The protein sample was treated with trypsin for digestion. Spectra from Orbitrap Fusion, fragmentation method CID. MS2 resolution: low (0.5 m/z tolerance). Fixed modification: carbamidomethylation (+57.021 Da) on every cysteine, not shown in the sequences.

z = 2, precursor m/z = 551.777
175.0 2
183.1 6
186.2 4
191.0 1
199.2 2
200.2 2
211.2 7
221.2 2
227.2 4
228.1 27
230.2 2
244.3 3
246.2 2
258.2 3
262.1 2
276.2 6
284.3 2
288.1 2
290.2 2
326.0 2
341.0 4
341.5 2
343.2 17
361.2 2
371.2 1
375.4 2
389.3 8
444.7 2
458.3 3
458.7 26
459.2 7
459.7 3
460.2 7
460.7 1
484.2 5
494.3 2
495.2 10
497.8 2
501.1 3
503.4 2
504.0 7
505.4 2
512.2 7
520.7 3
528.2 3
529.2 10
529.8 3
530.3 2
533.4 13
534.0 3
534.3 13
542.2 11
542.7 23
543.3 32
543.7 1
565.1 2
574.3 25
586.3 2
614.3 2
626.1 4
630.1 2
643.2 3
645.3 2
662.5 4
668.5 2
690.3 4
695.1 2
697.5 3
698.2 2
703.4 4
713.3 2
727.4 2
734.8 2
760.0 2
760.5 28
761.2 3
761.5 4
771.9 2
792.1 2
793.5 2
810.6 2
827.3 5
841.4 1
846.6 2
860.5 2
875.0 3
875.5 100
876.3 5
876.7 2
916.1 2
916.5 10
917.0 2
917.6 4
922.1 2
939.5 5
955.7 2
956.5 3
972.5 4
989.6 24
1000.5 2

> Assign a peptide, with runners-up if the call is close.
INDWNALEK (confidence 0.99)

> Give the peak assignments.
* 276.2 = y2
* 389.3 = y3
* 460.2 = y4
* 574.3 = y5
* 760.5 = y6
* 875.5 = y7
* 989.6 = y8
* 495.2 = y8++
* 228.1 = b2
* 343.2 = b3
* 529.2 = b4
* 643.2 = b5
* 956.5 = b8
* 258.2 = y2-H2O
* 972.5 = y8-NH3
* 211.2 = b2-NH3
* 512.2 = b4-NH3
* 939.5 = b8-NH3
* 543.3 = precursor-H2O++
* 876.3 = y7 isotope

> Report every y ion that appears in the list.
y2, y3, y4, y5, y6, y7 and y8.

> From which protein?
Eukaryotic translation initiation factor 3 subunit C (AB1Y20_020245, A0AB34JWN6), residues 86 to 94.

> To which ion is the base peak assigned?
At m/z 875.5 the ion is y7, which denotes the last 7 residues (DWNALEK), charge 1+.